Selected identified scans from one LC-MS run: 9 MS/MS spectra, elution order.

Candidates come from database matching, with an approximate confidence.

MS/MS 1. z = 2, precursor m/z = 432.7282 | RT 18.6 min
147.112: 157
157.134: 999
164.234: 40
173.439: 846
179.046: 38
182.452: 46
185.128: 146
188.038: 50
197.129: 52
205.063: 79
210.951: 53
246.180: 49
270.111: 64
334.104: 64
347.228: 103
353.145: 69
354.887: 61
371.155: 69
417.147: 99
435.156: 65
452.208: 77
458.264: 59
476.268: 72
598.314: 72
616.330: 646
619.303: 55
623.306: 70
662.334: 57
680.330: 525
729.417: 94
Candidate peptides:
#1 ALGM[Oxidation]ETVK (high)
Residues the ladder does not order: A1-L2
Fragment annotation:
147.112: 157 y1
157.134: 999 a2
164.234: 40 unknown
173.439: 846 unknown
179.046: 38 unknown
182.452: 46 unknown
185.128: 146 b2
188.038: 50 unknown
197.129: 52 unknown
205.063: 79 int(GM[Oxidation])
210.951: 53 unknown
246.180: 49 y2
270.111: 64 unknown
334.104: 64 int(GM[Oxidation]E)
347.228: 103 y3
353.145: 69 unknown
354.887: 61 unknown
371.155: 69 unknown
417.147: 99 unknown
435.156: 65 int(GM[Oxidation]ET)
452.208: 77 unknown
458.264: 59 y4-H2O
476.268: 72 y4
598.314: 72 unknown
616.330: 646 y6-CH4SO
619.303: 55 unknown
623.306: 70 y5
662.334: 57 unknown
680.330: 525 y6
729.417: 94 y7-CH4SO

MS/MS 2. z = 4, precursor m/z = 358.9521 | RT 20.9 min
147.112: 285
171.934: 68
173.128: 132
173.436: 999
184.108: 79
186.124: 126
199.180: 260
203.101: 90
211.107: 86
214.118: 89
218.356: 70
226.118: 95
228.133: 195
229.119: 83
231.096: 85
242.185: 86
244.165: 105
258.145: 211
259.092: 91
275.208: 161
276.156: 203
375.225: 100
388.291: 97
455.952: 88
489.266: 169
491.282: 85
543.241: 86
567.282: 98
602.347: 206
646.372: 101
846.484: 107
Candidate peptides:
#1 LDKTESLEELKK (high)
Residues the ladder does not order: L1-D2, K3-E5, S6-L7
Fragment annotation:
147.112: 285 y1
171.934: 68 unknown
173.128: 132 unknown
173.436: 999 unknown
184.108: 79 unknown
186.124: 126 unknown
199.180: 260 unknown
203.101: 90 unknown
211.107: 86 b2-H2O
214.118: 89 unknown
218.356: 70 unknown
226.118: 95 unknown
228.133: 195 unknown
229.119: 83 b2
231.096: 85 unknown
242.185: 86 unknown
244.165: 105 unknown
258.145: 211 unknown
259.092: 91 unknown
275.208: 161 y2
276.156: 203 unknown
375.225: 100 unknown
388.291: 97 y3
455.952: 88 unknown
489.266: 169 unknown
491.282: 85 unknown
543.241: 86 unknown
567.282: 98 unknown
602.347: 206 unknown
646.372: 101 y5
846.484: 107 y7

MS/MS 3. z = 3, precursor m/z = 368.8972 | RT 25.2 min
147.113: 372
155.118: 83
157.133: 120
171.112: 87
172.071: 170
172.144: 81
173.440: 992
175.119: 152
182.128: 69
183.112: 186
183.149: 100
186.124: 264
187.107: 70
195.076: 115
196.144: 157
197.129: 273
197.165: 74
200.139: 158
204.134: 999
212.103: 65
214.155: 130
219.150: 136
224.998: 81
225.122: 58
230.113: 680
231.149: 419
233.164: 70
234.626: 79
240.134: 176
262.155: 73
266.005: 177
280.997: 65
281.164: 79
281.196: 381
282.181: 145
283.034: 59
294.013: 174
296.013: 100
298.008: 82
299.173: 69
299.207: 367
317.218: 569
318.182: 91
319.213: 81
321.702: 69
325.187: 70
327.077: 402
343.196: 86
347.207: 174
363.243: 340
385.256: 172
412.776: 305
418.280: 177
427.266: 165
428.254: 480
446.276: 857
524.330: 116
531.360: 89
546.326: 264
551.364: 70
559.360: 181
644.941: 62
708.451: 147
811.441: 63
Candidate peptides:
#1 KAVFITQIGK (high)
Residues the ladder does not order: K1-A2, T6-Q7
Fragment annotation:
147.113: 372 y1
155.118: 83 unknown
157.133: 120 unknown
171.112: 87 unknown
172.071: 170 unknown
172.144: 81 a2
173.440: 992 unknown
175.119: 152 unknown
182.128: 69 b2-H2O
183.112: 186 b2-NH3
183.149: 100 unknown
186.124: 264 y2-H2O
187.107: 70 y2-NH3
195.076: 115 unknown
196.144: 157 unknown
197.129: 273 unknown
197.165: 74 unknown
200.139: 158 b2
204.134: 999 y2
212.103: 65 unknown
214.155: 130 unknown
219.150: 136 unknown
224.998: 81 unknown
225.122: 58 unknown
230.113: 680 unknown
231.149: 419 unknown
233.164: 70 unknown
234.626: 79 unknown
240.134: 176 unknown
262.155: 73 unknown
266.005: 177 unknown
280.997: 65 unknown
281.164: 79 unknown
281.196: 381 b3-H2O
282.181: 145 b3-NH3
283.034: 59 unknown
294.013: 174 unknown
296.013: 100 unknown
298.008: 82 unknown
299.173: 69 int(QIG)
299.207: 367 b3
317.218: 569 y3
318.182: 91 int(AVF)
319.213: 81 unknown
321.702: 69 b6-H2O++
325.187: 70 int(ITQ-H2O)
327.077: 402 unknown
343.196: 86 int(ITQ)
347.207: 174 unknown
363.243: 340 unknown
385.256: 172 unknown
412.776: 305 unknown
418.280: 177 a4
427.266: 165 y4-H2O
428.254: 480 y4-NH3
446.276: 857 b4
524.330: 116 unknown
531.360: 89 unknown
546.326: 264 y5
551.364: 70 unknown
559.360: 181 b5
644.941: 62 unknown
708.451: 147 unknown
811.441: 63 unknown

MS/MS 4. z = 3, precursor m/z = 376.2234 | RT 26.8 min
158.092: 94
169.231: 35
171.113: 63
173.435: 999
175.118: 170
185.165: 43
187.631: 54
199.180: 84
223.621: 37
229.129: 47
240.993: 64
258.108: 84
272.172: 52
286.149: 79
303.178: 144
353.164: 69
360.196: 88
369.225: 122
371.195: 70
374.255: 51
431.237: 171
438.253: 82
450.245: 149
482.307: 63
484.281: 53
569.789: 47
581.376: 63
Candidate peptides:
#1 IIAGELVAGGAR (fairly high)
Residues the ladder does not order: I1-E5, L6-V7, G10-A11
Fragment annotation:
158.092: 94 y1-NH3
169.231: 35 unknown
171.113: 63 unknown
173.435: 999 unknown
175.118: 170 y1
185.165: 43 unknown
187.631: 54 unknown
199.180: 84 a2
223.621: 37 unknown
229.129: 47 y2-NH3
240.993: 64 unknown
258.108: 84 int(AGE)
272.172: 52 unknown
286.149: 79 y3-NH3
303.178: 144 y3
353.164: 69 unknown
360.196: 88 y4
369.225: 122 unknown
371.195: 70 int(IAGE)
374.255: 51 unknown
431.237: 171 y5
438.253: 82 unknown
450.245: 149 unknown
482.307: 63 unknown
484.281: 53 b5
569.789: 47 unknown
581.376: 63 unknown

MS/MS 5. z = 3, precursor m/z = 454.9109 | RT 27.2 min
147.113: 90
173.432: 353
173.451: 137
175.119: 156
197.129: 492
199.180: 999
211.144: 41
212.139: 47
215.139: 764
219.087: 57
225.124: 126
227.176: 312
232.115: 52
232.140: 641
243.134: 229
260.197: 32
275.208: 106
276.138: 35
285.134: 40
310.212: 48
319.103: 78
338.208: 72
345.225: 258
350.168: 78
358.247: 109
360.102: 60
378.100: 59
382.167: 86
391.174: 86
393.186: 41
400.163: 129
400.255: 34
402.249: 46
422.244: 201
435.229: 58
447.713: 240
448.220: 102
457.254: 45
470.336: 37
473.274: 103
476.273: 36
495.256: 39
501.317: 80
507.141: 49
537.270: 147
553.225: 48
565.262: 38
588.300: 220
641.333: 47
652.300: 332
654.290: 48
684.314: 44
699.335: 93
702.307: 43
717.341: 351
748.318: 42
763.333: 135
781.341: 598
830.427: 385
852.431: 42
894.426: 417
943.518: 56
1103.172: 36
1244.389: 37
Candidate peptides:
#1 ELIILEDDM[Oxidation]KK (high)
Residues the ladder does not order: E1-L2
Fragment annotation:
147.113: 90 y1
173.432: 353 unknown
173.451: 137 unknown
175.119: 156 unknown
197.129: 492 unknown
199.180: 999 unknown
211.144: 41 unknown
212.139: 47 unknown
215.139: 764 a2
219.087: 57 unknown
225.124: 126 b2-H2O
227.176: 312 unknown
232.115: 52 unknown
232.140: 641 unknown
243.134: 229 b2
260.197: 32 unknown
275.208: 106 y2
276.138: 35 unknown
285.134: 40 unknown
310.212: 48 unknown
319.103: 78 unknown
338.208: 72 b3-H2O
345.225: 258 unknown
350.168: 78 unknown
358.247: 109 y3-CH4SO
360.102: 60 int(EDD)
378.100: 59 unknown
382.167: 86 y6-H2O++
391.174: 86 y6++
393.186: 41 unknown
400.163: 129 unknown
400.255: 34 unknown
402.249: 46 unknown
422.244: 201 y3
435.229: 58 unknown
447.713: 240 y7++
448.220: 102 unknown
457.254: 45 unknown
470.336: 37 unknown
473.274: 103 y4-CH4SO
476.273: 36 unknown
495.256: 39 y8-H2O++
501.317: 80 unknown
507.141: 49 int(EDDM[Oxidation])
537.270: 147 y4
553.225: 48 unknown
565.262: 38 unknown
588.300: 220 y5-CH4SO
641.333: 47 unknown
652.300: 332 y5
654.290: 48 unknown
684.314: 44 unknown
699.335: 93 unknown
702.307: 43 unknown
717.341: 351 y6-CH4SO
748.318: 42 unknown
763.333: 135 y6-H2O
781.341: 598 y6
830.427: 385 y7-CH4SO
852.431: 42 unknown
894.426: 417 y7
943.518: 56 unknown
1103.172: 36 unknown
1244.389: 37 unknown

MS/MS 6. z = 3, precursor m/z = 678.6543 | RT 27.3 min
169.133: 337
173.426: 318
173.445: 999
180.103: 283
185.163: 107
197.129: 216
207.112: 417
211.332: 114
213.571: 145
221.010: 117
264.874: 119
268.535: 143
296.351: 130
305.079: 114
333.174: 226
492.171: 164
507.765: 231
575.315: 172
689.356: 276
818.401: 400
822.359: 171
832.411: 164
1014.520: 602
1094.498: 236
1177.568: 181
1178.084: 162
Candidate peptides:
#1 AYSDGSYIYPVENSNNIK (fairly high)
Residues the ladder does not order: A1-Y9, P10-V11, S14-K18
Fragment annotation:
169.133: 337 unknown
173.426: 318 unknown
173.445: 999 unknown
180.103: 283 unknown
185.163: 107 unknown
197.129: 216 unknown
207.112: 417 a2
211.332: 114 unknown
213.571: 145 unknown
221.010: 117 unknown
264.874: 119 unknown
268.535: 143 unknown
296.351: 130 unknown
305.079: 114 unknown
333.174: 226 unknown
492.171: 164 unknown
507.765: 231 y9++
575.315: 172 y5
689.356: 276 y6
818.401: 400 y7
822.359: 171 unknown
832.411: 164 unknown
1014.520: 602 y9
1094.498: 236 unknown
1177.568: 181 unknown
1178.084: 162 unknown

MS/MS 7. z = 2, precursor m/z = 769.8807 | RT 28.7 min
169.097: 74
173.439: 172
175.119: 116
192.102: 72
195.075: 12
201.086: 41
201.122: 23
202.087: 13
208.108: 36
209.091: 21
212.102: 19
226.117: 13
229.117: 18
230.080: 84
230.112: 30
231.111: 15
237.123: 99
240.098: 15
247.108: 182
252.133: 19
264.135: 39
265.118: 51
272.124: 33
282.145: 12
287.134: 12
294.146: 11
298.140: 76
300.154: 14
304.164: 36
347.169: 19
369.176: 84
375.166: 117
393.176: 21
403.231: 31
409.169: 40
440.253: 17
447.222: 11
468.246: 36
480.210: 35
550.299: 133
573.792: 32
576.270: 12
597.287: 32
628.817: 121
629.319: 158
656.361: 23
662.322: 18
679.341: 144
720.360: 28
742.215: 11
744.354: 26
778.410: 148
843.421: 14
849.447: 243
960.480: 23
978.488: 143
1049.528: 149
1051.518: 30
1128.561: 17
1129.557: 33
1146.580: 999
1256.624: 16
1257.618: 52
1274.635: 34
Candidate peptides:
#1 YTQPAEAVEFVER (high)
Residues the ladder does not order: Y1-T2
Fragment annotation:
169.097: 74 int(PA)
173.439: 172 unknown
175.119: 116 y1
192.102: 72 unknown
195.075: 12 unknown
201.086: 41 int(AE)
201.122: 23 int(VE-CO)
202.087: 13 unknown
208.108: 36 unknown
209.091: 21 unknown
212.102: 19 int(TQ-H2O)
226.117: 13 int(QP)
229.117: 18 int(VE)
230.080: 84 unknown
230.112: 30 int(TQ)
231.111: 15 unknown
237.123: 99 a2
240.098: 15 unknown
247.108: 182 b2-H2O
252.133: 19 unknown
264.135: 39 unknown
265.118: 51 b2
272.124: 33 int(AEA)
282.145: 12 int(EAV-H2O)
287.134: 12 y2-NH3
294.146: 11 unknown
298.140: 76 int(PAE)
300.154: 14 int(EAV)
304.164: 36 y2
347.169: 19 unknown
369.176: 84 int(PAEA)
375.166: 117 b3-H2O
393.176: 21 b3
403.231: 31 y3
409.169: 40 unknown
440.253: 17 unknown
447.222: 11 int(AVEF)
468.246: 36 int(PAEAV)
480.210: 35 unknown
550.299: 133 y4
573.792: 32 y10++
576.270: 12 unknown
597.287: 32 int(PAEAVE)
628.817: 121 y11-H2O++
629.319: 158 y11-H2O++ iso1
656.361: 23 unknown
662.322: 18 unknown
679.341: 144 y5
720.360: 28 unknown
742.215: 11 unknown
744.354: 26 unknown
778.410: 148 y6
843.421: 14 unknown
849.447: 243 y7
960.480: 23 y8-H2O
978.488: 143 y8
1049.528: 149 y9
1051.518: 30 unknown
1128.561: 17 y10-H2O
1129.557: 33 y10-NH3
1146.580: 999 y10
1256.624: 16 y11-H2O
1257.618: 52 y11-NH3
1274.635: 34 y11

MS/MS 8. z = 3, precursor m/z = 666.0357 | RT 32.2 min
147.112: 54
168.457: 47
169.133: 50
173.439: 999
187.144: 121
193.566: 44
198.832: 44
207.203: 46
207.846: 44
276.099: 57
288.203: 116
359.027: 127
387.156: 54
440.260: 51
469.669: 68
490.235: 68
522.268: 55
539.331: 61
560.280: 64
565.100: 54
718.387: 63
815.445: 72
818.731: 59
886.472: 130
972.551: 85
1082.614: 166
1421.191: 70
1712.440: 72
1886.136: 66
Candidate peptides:
#1 TLQM[Oxidation]PIITPVAFEVGHVK (fairly high)
Residues the ladder does not order: T1-M4, P5-T8, P9-V10, F12-E13, G15-V17
Fragment annotation:
147.112: 54 y1
168.457: 47 unknown
169.133: 50 unknown
173.439: 999 unknown
187.144: 121 a2
193.566: 44 unknown
198.832: 44 unknown
207.203: 46 unknown
207.846: 44 unknown
276.099: 57 unknown
288.203: 116 unknown
359.027: 127 unknown
387.156: 54 unknown
440.260: 51 y4
469.669: 68 unknown
490.235: 68 b4
522.268: 55 unknown
539.331: 61 y5
560.280: 64 unknown
565.100: 54 unknown
718.387: 63 unknown
815.445: 72 y7
818.731: 59 unknown
886.472: 130 y8
972.551: 85 unknown
1082.614: 166 y10
1421.191: 70 unknown
1712.440: 72 unknown
1886.136: 66 unknown

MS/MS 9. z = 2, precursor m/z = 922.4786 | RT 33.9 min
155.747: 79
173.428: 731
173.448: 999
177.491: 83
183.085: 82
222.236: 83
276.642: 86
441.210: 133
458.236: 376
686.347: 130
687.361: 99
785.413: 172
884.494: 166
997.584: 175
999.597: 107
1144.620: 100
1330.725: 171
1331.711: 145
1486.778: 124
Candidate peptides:
#1 GTAQGVDAFIVVVEPGER (fairly high)
Residues the ladder does not order: G1-Q4, G5-V6, D7-A8, V13-E14, P15-R18
Fragment annotation:
155.747: 79 unknown
173.428: 731 unknown
173.448: 999 unknown
177.491: 83 unknown
183.085: 82 unknown
222.236: 83 unknown
276.642: 86 unknown
441.210: 133 y4-NH3
458.236: 376 y4
686.347: 130 y6
687.361: 99 unknown
785.413: 172 y7
884.494: 166 y8
997.584: 175 y9
999.597: 107 unknown
1144.620: 100 y10
1330.725: 171 y12
1331.711: 145 unknown
1486.778: 124 y14

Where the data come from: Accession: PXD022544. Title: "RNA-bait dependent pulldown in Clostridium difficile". Derived from Clostridioides difficile 630. Bait RNAs coupled to adaptor-biotin streptavidin Dynabeads M-270; lysate applied, washed, eluted with LDS sample buffer; LC-MS/MS on Orbitrap Fusion. Sample conditions: strain: 630; material: cell lysate; extract: RNA-bait pull-down eluate (streptavidin beads). The digestion used trypsin. Recorded with HCD fragmentation (instrument: Orbitrap Fusion).